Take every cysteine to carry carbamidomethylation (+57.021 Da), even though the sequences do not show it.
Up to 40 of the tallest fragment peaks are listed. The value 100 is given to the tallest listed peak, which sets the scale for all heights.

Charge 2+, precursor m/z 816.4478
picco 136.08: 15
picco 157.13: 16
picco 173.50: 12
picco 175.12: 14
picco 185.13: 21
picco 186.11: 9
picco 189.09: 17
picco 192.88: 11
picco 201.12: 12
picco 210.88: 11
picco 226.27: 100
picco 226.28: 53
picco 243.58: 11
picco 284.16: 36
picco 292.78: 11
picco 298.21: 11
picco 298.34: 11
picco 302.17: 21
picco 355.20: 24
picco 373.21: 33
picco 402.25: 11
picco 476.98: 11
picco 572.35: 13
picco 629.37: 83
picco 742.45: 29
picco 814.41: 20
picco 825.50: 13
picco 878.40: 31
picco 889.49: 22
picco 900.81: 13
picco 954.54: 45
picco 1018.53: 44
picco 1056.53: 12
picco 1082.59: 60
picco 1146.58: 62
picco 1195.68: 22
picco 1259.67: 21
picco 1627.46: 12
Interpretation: TSLALQEM[Oxidation]IGGLQVR [0.90]
Modified residues: oxidation on M8; Molecular formula: C69H122N20O23S; Calculated monoisotopic mass: 1630.8712 Da; Precursor error: +6.0 ppm; Cleavages seen: 11 of 14; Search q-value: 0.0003; From protein: Uncharacterized protein (CHLRE_11g468050v5, A0A2K3D836); Measured neutral mass: 1630.881 Da; Residues the ladder does not order: T1-S2, G11-L12, Q13-V14
Peak assignments: 157.13 [internal-LA-CO], 175.12 [y1], 185.13 [internal-LA], 189.09 [b2], 201.12 [internal-SL], 284.16 [b3-H2O], 298.21 [internal-LAL], 302.17 [b3], 355.20 [b4-H2O], 373.21 [b4], 402.25 [y3], 572.35 [y5], 629.37 [y6], 742.45 [y7], 825.50 [y8-CH4SO], 889.49 [y8], 954.54 [y9-CH4SO], 1018.53 [y9], 1082.59 [y10-CH4SO], 1146.58 [y10], 1195.68 [y11-CH4SO], 1259.67 [y11]

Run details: Organisms in this study: Synechocystis sp. PCC 6803 and Chlamydomonas reinhardtii. The study identifies interaction partners of the chloroplast protein VIA1 and the thylakoid remodelling factor VIPP1, using FLAG and anti-VIPP1 co-immunoprecipitation with mass spectrometry in Chlamydomonas reinhardtii under standard and high light, in wild type and via1 backgrounds, with bead-only or untagged controls. A FLAG IP of a tagged VIA1 ortholog in Synechocystis sp. PCC 6803 tests conservation. Sample conditions: extract: co-immunoprecipitation eluate, in-gel trypsin digest. Proteins were proteolysed with trypsin. Fragmented by HCD.